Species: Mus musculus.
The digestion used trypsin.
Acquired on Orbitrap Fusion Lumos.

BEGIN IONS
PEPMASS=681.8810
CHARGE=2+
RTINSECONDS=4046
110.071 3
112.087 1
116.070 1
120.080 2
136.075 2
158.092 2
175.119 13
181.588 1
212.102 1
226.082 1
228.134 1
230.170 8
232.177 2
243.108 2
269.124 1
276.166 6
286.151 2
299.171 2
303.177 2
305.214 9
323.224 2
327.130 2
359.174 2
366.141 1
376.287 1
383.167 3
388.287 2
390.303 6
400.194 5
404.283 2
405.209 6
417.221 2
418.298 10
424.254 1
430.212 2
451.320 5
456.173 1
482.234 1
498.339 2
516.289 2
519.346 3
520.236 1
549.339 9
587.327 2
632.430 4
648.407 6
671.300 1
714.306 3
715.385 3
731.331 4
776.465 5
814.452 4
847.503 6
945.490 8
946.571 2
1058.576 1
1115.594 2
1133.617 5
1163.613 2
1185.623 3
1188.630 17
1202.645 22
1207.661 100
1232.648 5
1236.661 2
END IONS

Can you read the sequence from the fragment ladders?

Taking the precursor at m/z 681.8810 with its charge of 2+, we get a neutral mass of 1361.747 Da.

Here is the y series, read from the C-terminus and starting from water plus a proton (19.018):
y1 175.119: +156.101 = R
y2 276.166: +101.047 = T
y3 405.209: +129.043 = E
y4 520.236: +115.027 = D
y6 731.331: +211.095 = perhaps N + P (order unknown)
Last y ion to MH+: 631.42 = an unresolved gap

b ladder, starting at 1.007 for a proton, read from the N-terminus:
b1 418.298: +417.291 = L/I with the terminal +304.21
b2 519.346: +101.048 = T
b3 632.430: +113.084 = L/I

From these steps alone: [+304.2071]-LTL{211.095}DETR. L stands for leucine or isoleucine, which have the same mass.

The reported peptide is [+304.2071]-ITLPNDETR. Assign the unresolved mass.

211.095 = PN (calculated 211.096)
Its calculated mass is 1361.748 Da, and the precursor gives 1361.747.

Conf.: 0.99
Annotated peaks: 112.087 immonium R-NH3, 158.092 y_1-NH3, 175.119 y_1, 276.166 y_2, 305.214 intact tag, 327.130 internal PND, 390.303 a_1, 405.209 y_3, 418.298 b_1, 456.173 internal PNDE, 519.346 b_2, 520.236 y_4, 632.430 b_3, 714.306 y_6-NH3, 731.331 y_6
Probable co-eluting peptide: [+304.2071]-LMVQAVNQR (2+), giving 303.177 y_2, 417.221 y_3, 516.289 y_4, 549.339 b_2, 587.327 y_5, 648.407 b_3, 715.385 y_6, 776.465 b_4, 814.452 y_7, 847.503 b_5, 945.490 y_8, 946.571 b_6